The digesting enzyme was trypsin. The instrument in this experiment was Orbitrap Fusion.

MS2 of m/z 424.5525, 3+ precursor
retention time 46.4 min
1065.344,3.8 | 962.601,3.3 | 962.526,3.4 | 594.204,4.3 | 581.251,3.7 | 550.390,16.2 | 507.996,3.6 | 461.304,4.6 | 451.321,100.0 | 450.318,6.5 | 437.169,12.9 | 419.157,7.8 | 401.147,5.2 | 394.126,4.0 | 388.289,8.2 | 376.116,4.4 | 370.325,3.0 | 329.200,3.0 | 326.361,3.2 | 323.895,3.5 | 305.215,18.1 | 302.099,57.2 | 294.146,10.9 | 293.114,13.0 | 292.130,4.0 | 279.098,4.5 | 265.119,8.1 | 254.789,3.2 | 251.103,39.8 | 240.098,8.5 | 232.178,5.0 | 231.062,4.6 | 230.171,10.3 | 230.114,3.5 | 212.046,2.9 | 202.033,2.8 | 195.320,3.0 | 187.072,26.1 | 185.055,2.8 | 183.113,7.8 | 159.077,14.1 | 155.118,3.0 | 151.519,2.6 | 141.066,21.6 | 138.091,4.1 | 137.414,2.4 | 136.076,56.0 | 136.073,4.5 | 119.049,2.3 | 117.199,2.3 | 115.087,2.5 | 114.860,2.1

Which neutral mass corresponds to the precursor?
The neutral mass is 1270.636 Da, from (m/z − 1.00728) × 3.

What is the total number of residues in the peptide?
Its length is 8 residues.

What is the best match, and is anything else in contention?
ADDYEQVK[+304.2071] (confidence 0.98)

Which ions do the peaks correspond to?
y1 = 451.321, b3 = 302.099, immonium Y = 136.076, DY-CO internal = 251.103, b2 = 187.072, whole tag = 305.215, y2 = 550.390, a2 = 159.077, YE internal = 293.114, YE-CO internal = 265.119, DD internal = 231.062, DY internal = 279.098, b5 = 594.204, DDY internal = 394.126

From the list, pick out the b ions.
b2, b3 and b5.

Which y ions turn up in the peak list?
y1 and y2.

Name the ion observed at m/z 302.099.
m/z 302.099, ion b3, the first 3 residues (ADD), charge 1+.

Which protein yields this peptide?
V-type proton ATPase subunit d 1 (Atp6v0d1, P51863), residues 258 to 265.